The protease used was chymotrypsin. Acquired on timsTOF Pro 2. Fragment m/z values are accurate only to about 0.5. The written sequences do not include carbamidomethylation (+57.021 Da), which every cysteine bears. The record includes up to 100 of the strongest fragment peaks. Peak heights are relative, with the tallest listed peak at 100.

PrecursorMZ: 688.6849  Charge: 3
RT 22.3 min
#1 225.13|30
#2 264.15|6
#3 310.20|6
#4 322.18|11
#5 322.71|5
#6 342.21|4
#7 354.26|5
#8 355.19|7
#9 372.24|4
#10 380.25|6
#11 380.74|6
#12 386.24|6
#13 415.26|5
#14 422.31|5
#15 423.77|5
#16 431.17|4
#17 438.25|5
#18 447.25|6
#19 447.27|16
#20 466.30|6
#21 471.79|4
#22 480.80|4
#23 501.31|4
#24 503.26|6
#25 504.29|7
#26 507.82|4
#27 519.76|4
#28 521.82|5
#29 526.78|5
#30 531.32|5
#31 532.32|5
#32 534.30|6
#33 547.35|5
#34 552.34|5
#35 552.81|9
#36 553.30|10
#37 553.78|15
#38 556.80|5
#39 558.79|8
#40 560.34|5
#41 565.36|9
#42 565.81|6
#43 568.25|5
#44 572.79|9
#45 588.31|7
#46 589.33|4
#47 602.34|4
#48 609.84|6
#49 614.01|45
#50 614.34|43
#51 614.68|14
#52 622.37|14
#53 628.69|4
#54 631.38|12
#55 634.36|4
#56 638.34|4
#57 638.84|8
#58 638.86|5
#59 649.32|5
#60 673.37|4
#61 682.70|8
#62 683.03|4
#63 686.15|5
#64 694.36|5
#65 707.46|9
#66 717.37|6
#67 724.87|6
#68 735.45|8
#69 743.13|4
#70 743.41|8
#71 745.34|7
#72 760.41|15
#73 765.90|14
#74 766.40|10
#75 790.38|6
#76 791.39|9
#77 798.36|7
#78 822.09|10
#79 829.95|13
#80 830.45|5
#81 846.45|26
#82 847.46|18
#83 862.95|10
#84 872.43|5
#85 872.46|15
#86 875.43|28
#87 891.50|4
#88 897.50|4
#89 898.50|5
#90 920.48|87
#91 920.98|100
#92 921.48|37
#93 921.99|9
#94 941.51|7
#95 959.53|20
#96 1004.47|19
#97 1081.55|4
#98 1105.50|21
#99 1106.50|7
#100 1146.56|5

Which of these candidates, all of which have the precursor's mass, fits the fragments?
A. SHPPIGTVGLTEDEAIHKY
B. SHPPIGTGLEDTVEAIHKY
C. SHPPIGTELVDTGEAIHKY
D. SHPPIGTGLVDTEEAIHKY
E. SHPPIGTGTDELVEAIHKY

Best fit: A
Matched b and y ions stand at 25 for A, 19 for B, 17 for C, 21 for D and 15 for E.

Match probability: 0.99
Ions assigned: 920.48 = y17++, 614.01 = y17+++, 225.13 = b2, 875.43 = y7, 846.45 = b9, 1105.50 = y9, 959.53 = b10, 1004.47 = y8, 847.46 = b9 isotope, 447.27 = y3, 760.41 = y6, 631.38 = y5, 322.18 = b3, 553.30 = y9++, 862.95 = y16-H2O++, 743.41 = y6-NH3, 1106.50 = y9 isotope, 609.84 = y10++, 717.37 = b14++, 310.20 = y2, 560.34 = y4, 423.77 = b9++, 638.34 = y11++